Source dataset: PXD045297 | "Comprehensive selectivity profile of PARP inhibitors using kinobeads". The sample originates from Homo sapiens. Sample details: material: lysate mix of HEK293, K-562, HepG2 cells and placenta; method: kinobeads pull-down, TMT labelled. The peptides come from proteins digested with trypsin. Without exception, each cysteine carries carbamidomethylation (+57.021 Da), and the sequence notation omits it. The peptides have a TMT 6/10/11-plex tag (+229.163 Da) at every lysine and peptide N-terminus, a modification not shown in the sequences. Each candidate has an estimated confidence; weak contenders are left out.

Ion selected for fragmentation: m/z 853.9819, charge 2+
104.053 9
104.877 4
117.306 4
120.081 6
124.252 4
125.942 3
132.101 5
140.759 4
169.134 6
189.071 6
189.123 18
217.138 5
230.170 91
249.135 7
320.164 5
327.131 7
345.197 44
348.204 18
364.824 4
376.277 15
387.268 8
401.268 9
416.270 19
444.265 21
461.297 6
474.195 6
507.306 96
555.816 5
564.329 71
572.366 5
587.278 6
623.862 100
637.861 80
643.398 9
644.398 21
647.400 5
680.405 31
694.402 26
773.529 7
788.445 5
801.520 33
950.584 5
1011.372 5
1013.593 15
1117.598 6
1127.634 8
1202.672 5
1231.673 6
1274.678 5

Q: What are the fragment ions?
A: 132.101 y1; 189.123 y2; 320.164 y3; 345.197 b1; 444.265 b2; 801.520 b3; 1013.593 b5; 507.306 b5(2+); 1127.634 b6; 564.329 b6(2+); 637.861 b7(2+); 694.402 b8(2+); 555.816 b6-NH3(2+); 416.270 a2; 773.529 a3; 189.071 internal MG; 327.131 internal PDN; 474.195 internal PDNF; 104.053 M immonium; 120.081 F immonium; 230.170 cleaved tag

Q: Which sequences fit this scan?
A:
1. DVKPDNFLMGL [secure]

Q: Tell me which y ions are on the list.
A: y1, y2 and y3.

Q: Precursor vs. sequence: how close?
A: Since the calculated m/z is 853.9812, the error works out to +0.8 ppm.

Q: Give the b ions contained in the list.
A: b1, b2, b3, b5, b6, b7 and b8.